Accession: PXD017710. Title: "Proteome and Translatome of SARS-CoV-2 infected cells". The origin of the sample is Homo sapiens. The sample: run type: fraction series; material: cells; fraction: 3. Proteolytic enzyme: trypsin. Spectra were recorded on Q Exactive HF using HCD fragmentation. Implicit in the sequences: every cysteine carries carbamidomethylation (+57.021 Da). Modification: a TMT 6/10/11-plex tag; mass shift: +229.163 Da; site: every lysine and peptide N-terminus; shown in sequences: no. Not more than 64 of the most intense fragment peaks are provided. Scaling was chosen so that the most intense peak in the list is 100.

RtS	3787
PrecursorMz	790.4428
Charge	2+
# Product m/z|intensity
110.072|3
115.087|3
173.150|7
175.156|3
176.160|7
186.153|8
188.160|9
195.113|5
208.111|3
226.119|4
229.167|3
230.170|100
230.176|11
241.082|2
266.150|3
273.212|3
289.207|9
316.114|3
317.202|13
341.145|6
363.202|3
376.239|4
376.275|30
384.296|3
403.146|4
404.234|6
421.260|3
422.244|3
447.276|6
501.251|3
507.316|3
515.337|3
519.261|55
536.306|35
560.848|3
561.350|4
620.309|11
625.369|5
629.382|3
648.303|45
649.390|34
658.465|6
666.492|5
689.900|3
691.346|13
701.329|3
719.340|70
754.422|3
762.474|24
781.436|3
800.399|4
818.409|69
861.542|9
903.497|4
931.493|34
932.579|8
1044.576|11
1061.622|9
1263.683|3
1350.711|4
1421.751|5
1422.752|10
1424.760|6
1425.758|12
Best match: SSDEAVILCK, 0.99
Mods: only the fixed ones; Error: +1.1 ppm; Share of listed intensity explained: 78%; Protein: 26S proteasome non-ATPase regulatory subunit 13 (PSMD13, Q9UNM6); Organism: Homo sapiens; Observed mass: 1578.871 Da; Stretches of unproven order: none
Fragment matches: [(376.28, "y1 +K"), (536.31, "y2 +C"), (649.39, "y3 +L"), (762.47, "y4 +I"), (861.54, "y5 +V"), (932.58, "y6 +A"), (1061.62, "y7 +E"), (1263.68, "y9 +SD"), (317.20, "b1 +S"), (404.23, "b2 +S"), (519.26, "b3 +D"), (648.30, "b4 +E"), (719.34, "b5 +A"), (818.41, "b6 +V"), (931.49, "b7 +I"), (1044.58, "b8 +L"), (501.25, "b3-H2O"), (701.33, "b5-H2O"), (800.40, "b6-H2O"), (289.21, "a1"), (376.24, "a2"), (620.31, "a4"), (691.35, "a5"), (903.50, "a7"), (781.44, "precursor-H2O++"), (316.11, "int. DEA"), (403.15, "int. SDEA"), (230.17, "whole tag")]